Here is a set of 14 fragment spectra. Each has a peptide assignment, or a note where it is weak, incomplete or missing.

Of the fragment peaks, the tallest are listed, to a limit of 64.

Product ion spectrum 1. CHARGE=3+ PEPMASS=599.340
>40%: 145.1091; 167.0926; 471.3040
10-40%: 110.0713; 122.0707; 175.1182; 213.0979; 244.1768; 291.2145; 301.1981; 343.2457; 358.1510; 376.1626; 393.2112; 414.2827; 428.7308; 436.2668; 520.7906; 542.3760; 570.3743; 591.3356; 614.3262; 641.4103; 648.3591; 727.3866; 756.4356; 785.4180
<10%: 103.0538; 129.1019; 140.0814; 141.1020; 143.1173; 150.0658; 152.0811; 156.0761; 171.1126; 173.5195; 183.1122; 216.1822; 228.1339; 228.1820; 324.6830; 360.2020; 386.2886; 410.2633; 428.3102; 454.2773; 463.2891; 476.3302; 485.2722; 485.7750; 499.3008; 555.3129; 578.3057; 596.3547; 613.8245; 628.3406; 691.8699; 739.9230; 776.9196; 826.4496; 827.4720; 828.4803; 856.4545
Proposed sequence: (itraq4)-VGLE(cam)RLTAEARHSR (prob. 20%); else (itraq4)-VGLERLTAEARH(cam)SR (prob. 10%); else (itraq4)-VGLERLTAE(cam)ARHSR (prob. 5%)
Same sequence; the site is what is uncertain.
Peak annotations (best match):
imm. H 110.07
tag ion 145.11
y1 175.12
a1 216.18
b1 244.18
b2 301.20
a3 386.29
b3 414.28
y9++ 520.79
y4 555.31
y11++ 691.87
b5 756.44
y13++ 776.92

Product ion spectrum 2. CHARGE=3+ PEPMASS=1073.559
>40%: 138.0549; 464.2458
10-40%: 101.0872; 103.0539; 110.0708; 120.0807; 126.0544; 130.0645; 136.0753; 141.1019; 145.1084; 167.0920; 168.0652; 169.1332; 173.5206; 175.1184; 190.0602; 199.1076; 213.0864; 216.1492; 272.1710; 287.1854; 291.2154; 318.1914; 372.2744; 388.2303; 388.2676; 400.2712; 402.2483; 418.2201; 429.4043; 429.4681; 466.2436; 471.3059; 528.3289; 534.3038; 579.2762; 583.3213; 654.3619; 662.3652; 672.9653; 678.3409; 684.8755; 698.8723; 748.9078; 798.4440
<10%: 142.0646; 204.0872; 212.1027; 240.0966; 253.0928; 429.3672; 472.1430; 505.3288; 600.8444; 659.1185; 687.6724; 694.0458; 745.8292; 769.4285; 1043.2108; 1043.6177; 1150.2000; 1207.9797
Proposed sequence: (itraq4)-AALAGGTTMIIDHVVPEPESSLTEAYEK(itraq4) at M+1 (prob. 90%)
Peak annotations:
imm. H 110.07
imm. Y 136.08
tag ion 145.11
b1 216.15
b2 287.19
y1 291.22
a3 372.27
b3 400.27
y2-H2O 402.25
b4 471.31
b5 528.33
y3 583.32
y4 654.36
b13++ 698.87
b8-H2O 769.43

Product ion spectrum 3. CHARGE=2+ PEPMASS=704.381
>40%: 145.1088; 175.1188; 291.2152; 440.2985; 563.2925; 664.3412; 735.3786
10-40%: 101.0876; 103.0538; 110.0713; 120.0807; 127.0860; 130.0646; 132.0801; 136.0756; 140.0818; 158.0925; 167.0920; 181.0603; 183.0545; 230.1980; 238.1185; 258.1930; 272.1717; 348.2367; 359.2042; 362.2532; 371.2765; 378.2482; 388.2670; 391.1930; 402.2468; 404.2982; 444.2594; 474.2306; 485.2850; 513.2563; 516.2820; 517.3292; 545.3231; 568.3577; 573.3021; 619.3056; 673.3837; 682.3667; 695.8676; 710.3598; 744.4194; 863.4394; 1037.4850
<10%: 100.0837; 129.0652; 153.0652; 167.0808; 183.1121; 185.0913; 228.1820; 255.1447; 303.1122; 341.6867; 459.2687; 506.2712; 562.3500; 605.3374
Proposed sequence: (itraq4)-LIC(pam)QATGFSPR (prob. 90%)
Peak annotations:
imm. F 120.08
tag ion 145.11
y1-NH3 158.09
int(SP-H2O) 167.08
y1 175.12
int(SP) 185.09
a1 230.20
y2-NH3 255.14
b1 258.19
y2 272.17
int(C(pam)Q) 303.11
y3 359.20
b2 371.28
y4 506.27
a3 517.33
b3 545.32
y5 563.29
y6 664.34
b4 673.38
prec-NH3++ 695.87
y7 735.38
b5 744.42
y8 863.44
y9 1037.49

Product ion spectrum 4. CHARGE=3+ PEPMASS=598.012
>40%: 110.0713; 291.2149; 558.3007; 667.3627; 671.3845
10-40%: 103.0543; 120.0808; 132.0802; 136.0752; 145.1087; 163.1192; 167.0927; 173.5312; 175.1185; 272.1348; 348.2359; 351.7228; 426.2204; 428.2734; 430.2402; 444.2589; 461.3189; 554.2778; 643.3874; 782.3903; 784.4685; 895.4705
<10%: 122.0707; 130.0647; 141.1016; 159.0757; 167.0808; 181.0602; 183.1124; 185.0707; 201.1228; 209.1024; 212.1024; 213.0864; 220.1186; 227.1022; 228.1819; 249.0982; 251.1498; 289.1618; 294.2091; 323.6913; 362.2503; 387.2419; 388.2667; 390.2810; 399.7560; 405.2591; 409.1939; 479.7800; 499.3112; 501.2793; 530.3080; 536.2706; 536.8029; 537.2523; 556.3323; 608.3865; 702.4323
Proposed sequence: (itraq4)-LE(cam)NLLLLDLQHNR (prob. 75%)
Peak annotations:
imm. H 110.07
tag ion 145.11
y1 175.12
y2-NH3 272.13
y2 289.16
y3-NH3 409.19
y3 426.22
b2 444.26
a3 530.31
y4-H2O 536.27
y4-NH3 537.25
y4 554.28
b3 558.30
a4 643.39
y5 667.36
b4 671.38
y6 782.39
b5 784.47
y7 895.47

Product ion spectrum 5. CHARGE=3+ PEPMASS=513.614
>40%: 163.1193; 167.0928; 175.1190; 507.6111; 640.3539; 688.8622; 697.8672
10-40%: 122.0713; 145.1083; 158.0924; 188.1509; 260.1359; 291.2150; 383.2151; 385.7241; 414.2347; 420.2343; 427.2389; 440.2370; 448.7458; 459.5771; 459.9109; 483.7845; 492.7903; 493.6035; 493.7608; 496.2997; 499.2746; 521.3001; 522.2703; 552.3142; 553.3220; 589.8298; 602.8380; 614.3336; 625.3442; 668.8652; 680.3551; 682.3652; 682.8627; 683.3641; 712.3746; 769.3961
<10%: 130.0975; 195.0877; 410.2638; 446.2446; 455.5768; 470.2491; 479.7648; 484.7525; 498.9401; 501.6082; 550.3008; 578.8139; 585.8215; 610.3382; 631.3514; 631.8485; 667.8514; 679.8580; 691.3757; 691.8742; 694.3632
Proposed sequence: (itraq4)-DTH(cam)K(itraq4)SEIAHR (prob. 55%); else (itraq4)-DTHK(itraq4)SEIAH(cam)R (prob. 15%)
Same sequence; the site is what is uncertain.
Peak annotations (best match):
tag ion 145.11
y1-NH3 158.09
y1 175.12
b1 260.14
y3 383.22
b4++ 414.23
y9+++ 427.24
b5-H2O++ 448.75
y7-H2O++ 483.78
y7++ 492.79
y4 496.30
prec-H2O+++ 507.61
b6++ 522.27
b7++ 578.81
y8++ 589.83
b8++ 614.33
y5 625.34
y9-H2O++ 631.35
y9-H2O++ M+1 631.85
y9++ 640.35
b9++ 682.86
int(H(cam)K(itraq4)SE) 683.36
y6-H2O 694.36
y6 712.37

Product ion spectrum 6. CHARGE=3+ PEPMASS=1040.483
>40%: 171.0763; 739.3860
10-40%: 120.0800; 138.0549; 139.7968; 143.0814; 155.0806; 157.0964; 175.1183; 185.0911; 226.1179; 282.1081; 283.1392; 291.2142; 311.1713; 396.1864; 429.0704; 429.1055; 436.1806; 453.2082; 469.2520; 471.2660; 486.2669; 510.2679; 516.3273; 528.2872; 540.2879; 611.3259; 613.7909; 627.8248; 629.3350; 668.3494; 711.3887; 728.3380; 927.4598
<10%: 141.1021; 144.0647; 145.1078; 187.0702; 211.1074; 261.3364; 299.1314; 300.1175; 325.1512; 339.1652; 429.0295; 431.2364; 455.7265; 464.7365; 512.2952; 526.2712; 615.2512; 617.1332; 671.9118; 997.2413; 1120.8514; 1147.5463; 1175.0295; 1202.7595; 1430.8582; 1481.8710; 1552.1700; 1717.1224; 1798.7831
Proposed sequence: (itraq4)-GPP(ox)GAAGAP(ox)GP(ox)QGFQGPAGEP(ox)GEP(ox)GQTGPAGAR (prob. 20%); else (itraq4)-GPP(ox)GAAGAP(ox)GPQGFQGP(ox)AGEP(ox)GEP(ox)GQTGPAGAR (prob. 15%)
Same sequence; the site is what is uncertain.
Peak annotations (best match):
imm. F 120.08
tag ion 145.11
y1 175.12
int(GPA) 226.12
int(GEP(ox)-H2O) 282.11
int(QGP) 283.14
int(GEP(ox)) 300.12
int(PP(ox)GA) 339.17
b4 469.25
y5 471.27
a5 512.30
y6 528.29
b5 540.29
b6 611.33
y13++ 613.79
y7 629.34
b7 668.35
a8 711.39
b8 739.39
y10 927.46

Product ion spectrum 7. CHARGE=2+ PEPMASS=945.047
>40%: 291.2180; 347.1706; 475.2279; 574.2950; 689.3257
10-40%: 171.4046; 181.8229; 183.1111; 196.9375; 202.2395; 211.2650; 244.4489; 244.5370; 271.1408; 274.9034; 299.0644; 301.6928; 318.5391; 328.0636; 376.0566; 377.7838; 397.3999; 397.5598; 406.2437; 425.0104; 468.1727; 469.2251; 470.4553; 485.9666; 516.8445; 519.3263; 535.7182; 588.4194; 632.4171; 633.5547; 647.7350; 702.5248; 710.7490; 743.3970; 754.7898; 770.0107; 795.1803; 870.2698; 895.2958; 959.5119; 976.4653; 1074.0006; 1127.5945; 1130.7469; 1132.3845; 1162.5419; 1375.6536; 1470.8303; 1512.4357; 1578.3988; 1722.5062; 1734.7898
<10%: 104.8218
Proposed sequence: (itraq4)-SDQVN(deam)GVLVLSLLDK(itraq4) (prob. 90%)
Peak annotations:
y1 291.22
b2 347.17
y2 406.24
b3 475.23
y3 519.33
b4 574.30
y4 632.42
b5 689.33

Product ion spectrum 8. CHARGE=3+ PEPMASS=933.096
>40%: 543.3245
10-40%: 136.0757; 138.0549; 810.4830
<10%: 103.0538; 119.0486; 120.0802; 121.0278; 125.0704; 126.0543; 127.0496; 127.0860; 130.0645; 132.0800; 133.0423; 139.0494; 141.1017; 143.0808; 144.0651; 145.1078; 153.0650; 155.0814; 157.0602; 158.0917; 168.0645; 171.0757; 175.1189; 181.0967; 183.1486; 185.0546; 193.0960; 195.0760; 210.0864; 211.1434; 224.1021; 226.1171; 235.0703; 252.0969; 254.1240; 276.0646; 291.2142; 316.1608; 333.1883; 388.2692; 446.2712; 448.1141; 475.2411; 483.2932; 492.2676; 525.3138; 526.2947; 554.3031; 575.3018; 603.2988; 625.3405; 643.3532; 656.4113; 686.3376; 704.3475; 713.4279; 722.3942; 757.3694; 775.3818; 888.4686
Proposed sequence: (itraq4)-WSGQTAIC(cam)DN(deam)GAGYC(cam)SNPGIPIGTR (prob. 70%); else (itraq4)-WSGQTAIC(cam)DNGAGYC(cam)SN(deam)PGIPIGTR (prob. 15%)
Peak annotations (best match):
int(PG-CO) 127.09
imm. C(cam) 133.04
imm. Y 136.08
tag ion 145.11
int(PG) 155.08
y1-NH3 158.09
y1 175.12
int(IP-CO) 183.15
int(IP) 211.14
int(C(cam)D) 276.06
y3-NH3 316.16
y3 333.19
y4 446.27
int(C(cam)DN(deam)G) 448.11
b3 475.24
y5-H2O 525.31
y5-NH3 526.29
y5 543.32
a4 575.30
b4 603.30
y6 656.41
b5-H2O 686.34
b5 704.35
y7 713.43
b6-H2O 757.37
b6 775.38
y8 810.48
b7 888.47

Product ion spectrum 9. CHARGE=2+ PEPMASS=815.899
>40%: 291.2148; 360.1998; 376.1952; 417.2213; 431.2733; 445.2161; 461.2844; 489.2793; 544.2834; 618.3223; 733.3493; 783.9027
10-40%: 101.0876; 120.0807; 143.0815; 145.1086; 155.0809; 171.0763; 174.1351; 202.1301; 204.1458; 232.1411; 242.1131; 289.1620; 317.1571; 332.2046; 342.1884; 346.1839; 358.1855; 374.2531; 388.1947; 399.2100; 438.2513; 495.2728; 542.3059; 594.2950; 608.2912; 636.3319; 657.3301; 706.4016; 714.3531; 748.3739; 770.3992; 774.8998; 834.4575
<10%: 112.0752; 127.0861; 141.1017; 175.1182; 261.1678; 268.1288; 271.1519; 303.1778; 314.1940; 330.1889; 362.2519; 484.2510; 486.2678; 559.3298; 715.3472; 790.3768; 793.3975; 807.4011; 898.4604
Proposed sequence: (itraq4)-SSGIEN(deam)GAFQGM(ox)K(itraq4) (prob. 98%)
Peak annotations:
imm. F 120.08
tag ion 145.11
a1 204.15
b1 232.14
y1 291.21
b3-H2O 358.19
y2-CH4SO 374.25
b3 376.20
y3-CH4SO 431.27
y2 438.25
a4 461.28
b4 489.28
y3 495.27
y4-CH4SO 559.33
b5 618.32
y5-CH4SO 706.40
b6 733.35
y5 770.40
prec-CH4SO++ 783.90
b7 790.38
y7-CH4SO 834.46
y7 898.46

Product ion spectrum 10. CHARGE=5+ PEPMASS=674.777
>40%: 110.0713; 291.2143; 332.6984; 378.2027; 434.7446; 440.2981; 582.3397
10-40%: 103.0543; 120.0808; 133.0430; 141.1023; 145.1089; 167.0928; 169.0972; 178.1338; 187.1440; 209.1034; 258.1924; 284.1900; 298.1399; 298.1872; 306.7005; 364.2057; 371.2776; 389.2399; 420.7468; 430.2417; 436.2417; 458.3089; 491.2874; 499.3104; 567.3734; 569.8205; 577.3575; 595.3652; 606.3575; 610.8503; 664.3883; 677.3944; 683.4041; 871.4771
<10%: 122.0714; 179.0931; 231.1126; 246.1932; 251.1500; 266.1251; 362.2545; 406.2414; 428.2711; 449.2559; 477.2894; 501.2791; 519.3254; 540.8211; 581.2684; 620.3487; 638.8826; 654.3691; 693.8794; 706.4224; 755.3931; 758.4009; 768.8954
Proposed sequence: (itraq4)-LLSHC(cam)LLVTLAAHLPAEFTPAVH(cam)ASLDK(itraq4) (prob. 90%)
Peak annotations:
imm. H 110.07
imm. F 120.08
imm. C(cam) 133.04
int(PA-CO) 141.10
tag ion 145.11
int(PA) 169.10
int(AH) 209.10
int(HL) 251.15
b1 258.19
int(H(cam)A) 266.13
y1 291.21
int(PAE) 298.14
b4++ 298.19
b2 371.28
b5++ 378.20
y2 406.24
b6++ 434.74
y6++ 436.24
b3-H2O 440.30
b3 458.31
b7++ 491.29
y3 519.33
b8++ 540.82
a4 567.37
y9++ 569.82
b4-H2O 577.36
b9-H2O++ 582.34
b4 595.37
y4 606.36
y10++ 620.35
b10-H2O++ 638.88
y5 677.39
b11++ 683.40
y11++ 693.88
b5 755.39
y12++ 758.40
y6 871.48

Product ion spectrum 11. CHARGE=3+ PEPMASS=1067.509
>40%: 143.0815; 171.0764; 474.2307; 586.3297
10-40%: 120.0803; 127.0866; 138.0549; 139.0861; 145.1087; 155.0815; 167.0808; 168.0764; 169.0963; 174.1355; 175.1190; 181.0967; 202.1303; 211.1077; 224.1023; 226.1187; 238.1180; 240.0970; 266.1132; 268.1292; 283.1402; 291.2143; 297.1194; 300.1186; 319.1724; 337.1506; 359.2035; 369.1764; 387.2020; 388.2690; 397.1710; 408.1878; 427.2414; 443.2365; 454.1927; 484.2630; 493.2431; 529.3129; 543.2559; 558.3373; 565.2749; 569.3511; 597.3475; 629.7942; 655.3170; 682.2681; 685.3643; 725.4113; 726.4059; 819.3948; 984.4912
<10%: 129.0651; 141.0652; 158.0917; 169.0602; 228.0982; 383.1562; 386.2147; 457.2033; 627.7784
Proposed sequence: (itraq4)-GPQGLQGQQGGAGPTGPP(ox)GEP(ox)GDP(ox)GPMGPIGSR (prob. 25%)
Peak annotations:
tag ion 145.11
y1-NH3 158.09
a1 174.14
y1 175.12
b1 202.13
int(AGP) 226.12
int(GPP(ox)) 268.13
int(PQG) 283.14
int(P(ox)GE) 300.12
y3 319.17
int(TGPP(ox)) 369.18
int(DP(ox)GP) 383.16
int(PP(ox)GE) 397.17
b3 427.24
b4 484.26
y5 529.31
a5 569.35
y6 586.33
b5 597.35
b6 725.41
y10 984.49

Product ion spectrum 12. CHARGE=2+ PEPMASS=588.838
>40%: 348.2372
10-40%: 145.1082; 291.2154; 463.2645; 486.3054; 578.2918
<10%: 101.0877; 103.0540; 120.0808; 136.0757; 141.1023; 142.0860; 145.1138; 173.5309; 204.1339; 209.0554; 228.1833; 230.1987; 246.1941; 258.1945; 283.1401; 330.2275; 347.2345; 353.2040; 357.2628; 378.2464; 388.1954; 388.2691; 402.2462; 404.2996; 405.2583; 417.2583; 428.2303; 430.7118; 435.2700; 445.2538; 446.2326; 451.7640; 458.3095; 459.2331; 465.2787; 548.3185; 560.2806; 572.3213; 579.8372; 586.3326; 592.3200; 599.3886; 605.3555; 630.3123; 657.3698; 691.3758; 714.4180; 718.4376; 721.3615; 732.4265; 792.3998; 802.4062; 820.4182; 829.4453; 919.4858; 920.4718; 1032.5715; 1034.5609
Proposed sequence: (itraq4)-LVEIDN(deam)GK(itraq4) (prob. 99%)
Peak annotations:
tag ion 145.11
a1 230.20
b1 258.19
y1 291.22
y2-H2O 330.23
y2 348.24
b2 357.26
y3-H2O 445.25
a3 458.31
y3 463.26
b3 486.31
y4-H2O 560.28
y4 578.29
prec-H2O++ 579.84
b4 599.39
y5 691.38
b5 714.42
y6-H2O 802.41
y6 820.42
b6 829.45
y7 919.49

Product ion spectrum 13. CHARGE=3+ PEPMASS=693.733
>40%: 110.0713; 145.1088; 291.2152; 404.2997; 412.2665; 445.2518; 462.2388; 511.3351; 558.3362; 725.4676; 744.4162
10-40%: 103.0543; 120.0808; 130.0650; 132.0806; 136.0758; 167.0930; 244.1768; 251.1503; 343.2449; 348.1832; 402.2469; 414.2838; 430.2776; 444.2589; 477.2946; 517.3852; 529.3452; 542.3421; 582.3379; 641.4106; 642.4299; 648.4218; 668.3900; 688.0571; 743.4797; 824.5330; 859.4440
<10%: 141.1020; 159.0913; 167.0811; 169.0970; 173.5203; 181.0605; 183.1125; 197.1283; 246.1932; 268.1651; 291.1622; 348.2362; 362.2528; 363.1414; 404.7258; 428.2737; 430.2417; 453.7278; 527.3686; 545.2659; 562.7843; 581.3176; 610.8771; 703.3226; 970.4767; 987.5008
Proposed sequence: (itraq4)-VVSVLTVLHQDWLN(-nh3)GK(itraq4) (prob. 75%)
Peak annotations:
imm. H 110.07
tag ion 145.11
imm. W 159.09
b1 244.18
int(LH) 251.15
y1 291.22
b2 343.24
y2 348.24
b3-H2O 412.27
b3 430.28
y3 445.25
b4-H2O 511.34
b4 529.35
y4 558.34
y8++ 562.78
b10++ 610.88
b5 642.43
b11++ 668.39
prec-NH3+++ 688.06
b6-H2O 725.47
b6 743.48
y5 744.42
b7-H2O 824.53
y6 859.44
y7-NH3 970.48
y7 987.50

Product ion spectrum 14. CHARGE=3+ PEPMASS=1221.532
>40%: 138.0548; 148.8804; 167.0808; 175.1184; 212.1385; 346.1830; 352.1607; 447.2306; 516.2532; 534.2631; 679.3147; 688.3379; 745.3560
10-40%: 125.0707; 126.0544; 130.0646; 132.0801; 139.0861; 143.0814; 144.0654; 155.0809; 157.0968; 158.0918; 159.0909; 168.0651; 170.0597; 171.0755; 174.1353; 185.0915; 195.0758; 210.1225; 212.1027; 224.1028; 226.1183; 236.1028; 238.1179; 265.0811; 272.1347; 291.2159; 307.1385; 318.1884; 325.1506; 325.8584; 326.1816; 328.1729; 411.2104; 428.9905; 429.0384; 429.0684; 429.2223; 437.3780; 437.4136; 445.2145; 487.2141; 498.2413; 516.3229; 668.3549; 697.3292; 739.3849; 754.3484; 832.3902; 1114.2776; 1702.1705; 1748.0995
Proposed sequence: (itraq4)-GGSTSYGTGSETESPRNPSSAGSWNSGSSGPGSTGN(deam)R (prob. 60%)
Peak annotations:
y1-NH3 158.09
imm. W 159.09
a1 174.14
y1 175.12
int(GPG) 212.10
y2-H2O 272.13
a3 318.19
b3-H2O 328.17
b3 346.18
b4-H2O 429.22
b4 447.23
int(PSSAGS) 487.21
b5-H2O 516.25
b5 534.26
b6-H2O 679.31
b6 697.33
b7 754.35

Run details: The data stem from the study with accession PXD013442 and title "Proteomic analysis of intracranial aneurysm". Sample organism: Homo sapiens. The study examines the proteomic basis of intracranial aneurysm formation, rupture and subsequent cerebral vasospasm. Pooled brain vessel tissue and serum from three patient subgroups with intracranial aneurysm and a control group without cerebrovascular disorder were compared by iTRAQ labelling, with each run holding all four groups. Sample details: material: brain vessel tissue; groups in itraq mix: control and three intracranial aneurysm subgroups (pooled). Digestion: trypsin. Mass spectrometer LTQ Orbitrap, fragmentation HCD.